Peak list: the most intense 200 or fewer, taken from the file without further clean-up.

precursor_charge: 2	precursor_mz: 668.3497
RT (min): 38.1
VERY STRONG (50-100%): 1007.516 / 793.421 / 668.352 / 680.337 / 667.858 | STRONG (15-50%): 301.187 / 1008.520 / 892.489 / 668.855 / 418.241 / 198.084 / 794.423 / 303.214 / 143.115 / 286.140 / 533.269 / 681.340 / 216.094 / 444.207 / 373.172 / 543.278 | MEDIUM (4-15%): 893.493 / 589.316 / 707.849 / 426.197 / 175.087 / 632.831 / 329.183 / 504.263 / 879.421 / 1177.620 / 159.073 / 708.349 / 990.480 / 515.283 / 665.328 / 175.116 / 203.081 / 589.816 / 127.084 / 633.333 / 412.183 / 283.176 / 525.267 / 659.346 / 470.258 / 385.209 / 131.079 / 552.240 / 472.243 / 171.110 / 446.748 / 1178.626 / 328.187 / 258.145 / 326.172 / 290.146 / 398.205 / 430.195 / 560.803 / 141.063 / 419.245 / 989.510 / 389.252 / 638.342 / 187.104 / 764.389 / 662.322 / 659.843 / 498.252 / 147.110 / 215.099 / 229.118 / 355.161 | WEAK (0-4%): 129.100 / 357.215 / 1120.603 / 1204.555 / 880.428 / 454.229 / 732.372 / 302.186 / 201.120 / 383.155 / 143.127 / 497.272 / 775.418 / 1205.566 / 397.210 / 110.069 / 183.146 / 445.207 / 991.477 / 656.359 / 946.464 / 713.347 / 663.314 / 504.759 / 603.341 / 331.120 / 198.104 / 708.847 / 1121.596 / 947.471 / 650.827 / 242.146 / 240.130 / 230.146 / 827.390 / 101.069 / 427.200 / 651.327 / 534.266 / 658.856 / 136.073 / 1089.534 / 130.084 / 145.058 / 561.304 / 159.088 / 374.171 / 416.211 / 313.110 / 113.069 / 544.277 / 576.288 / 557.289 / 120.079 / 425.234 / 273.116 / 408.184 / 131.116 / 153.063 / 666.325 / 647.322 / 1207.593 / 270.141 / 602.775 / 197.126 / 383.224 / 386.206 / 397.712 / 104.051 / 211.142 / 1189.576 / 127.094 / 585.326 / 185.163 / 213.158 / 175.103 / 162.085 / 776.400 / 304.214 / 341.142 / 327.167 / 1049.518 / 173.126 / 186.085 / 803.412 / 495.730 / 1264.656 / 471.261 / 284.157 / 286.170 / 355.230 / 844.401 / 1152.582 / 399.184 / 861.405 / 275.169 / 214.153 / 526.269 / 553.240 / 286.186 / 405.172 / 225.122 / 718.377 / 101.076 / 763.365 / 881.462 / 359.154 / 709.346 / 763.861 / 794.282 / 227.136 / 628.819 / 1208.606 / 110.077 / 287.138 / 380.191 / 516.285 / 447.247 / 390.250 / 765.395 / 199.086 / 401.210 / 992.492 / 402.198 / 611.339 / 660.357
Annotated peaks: 303.21 = y2 +RK, 418.24 = y3 +D, 533.27 = y4 +D, 680.34 = y5 +F, 793.42 = y6 +I, 397.21 = y6++, 892.49 = y7 +V, 446.75 = y7++, 1007.52 = y8 +D, 504.26 = y8++, 1120.60 = y9 +I, 560.80 = y9++, 1177.62 = y10 +G, 589.32 = y10++, 1264.66 = y11 +S, 632.83 = y11++, 329.18 = b4, 444.21 = b5 +D, 543.28 = b6 +V, 656.36 = b7 +I, 1189.58 = b11, 129.10 = y1-H2O, 130.08 = y1-NH3, 286.19 = y2-NH3, 401.21 = y3-NH3, 662.32 = y5-H2O, 663.31 = y5-NH3, 775.42 = y6-H2O, 776.40 = y6-NH3, 989.51 = y8-H2O, 990.48 = y8-NH3, 426.20 = b5-H2O, 525.27 = b6-H2O, 301.19 = a4, 416.21 = a5, 515.28 = a6, 659.35 = parent-H2O++, 668.35 = parent++, 143.12 = int(GI-CO), 145.06 = int(SG), 171.11 = int(GI), 185.16 = int(VI-CO), 187.10 = int(DV-CO), 201.12 = int(ID-CO), 213.16 = int(VI), 215.10 = int(DV), 229.12 = int(ID), 240.13 = int(SGI-H2O), 258.15 = int(SGI), 286.14 = int(GID), 328.19 = int(IDV), 373.17 = int(SGID), 385.21 = int(GIDV), 120.08 = F immonium, 287.14 = int(GID) isotope, 302.19 = a4 isotope, 304.21 = y2 isotope, 374.17 = int(SGID) isotope, 386.21 = int(GIDV) isotope, 397.71 = y6++ isotope, 419.25 = y3 isotope, 427.20 = b5-H2O isotope, 445.21 = b5 isotope, 447.25 = y7++ isotope, 504.76 = y8++ isotope, 516.29 = a6 isotope, 526.27 = b6-H2O isotope, 534.27 = y4 isotope, 544.28 = b6 isotope, 561.30 = y9++ isotope, 589.82 = y10++ isotope, 633.33 = y11++ isotope, 659.84 = parent-H2O++ isotope, 668.86 = parent++ isotope, 681.34 = y5 isotope, 794.42 = y6 isotope, 893.49 = y7 isotope, 991.48 = y8-NH3 isotope, 992.49 = y8-NH3 2nd isotope, 1008.52 = y8 isotope, 1121.60 = y9 isotope, 1178.63 = y10 isotope
First choice: ASGIDVIFDDRK 0.99
PTMs: none | Elemental formula: C58H94N16O20 | Theoretical neutral mass: 1334.6830 Da | Precursor error: +1.4 ppm | Explained intensity: 68% | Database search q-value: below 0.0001 | Organism: Photorhabdus laumondii | Observed mass: 1334.685 Da | Order taken from the database: none
Further peaks fit a co-eluting peptide: AMLSGQPIDVYNHGNMVR/3 at m/z 667.99, with 175.12 = y1, 203.08 = b2, 576.29 = y5, 713.35 = y6, 827.39 = y7, 1089.53 = y9, 1204.56 = y10

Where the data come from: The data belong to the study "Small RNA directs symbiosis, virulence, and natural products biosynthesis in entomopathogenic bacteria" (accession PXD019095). Sample source (organism): Photorhabdus laumondii. Digestion protease: trypsin. Acquired on Q Exactive.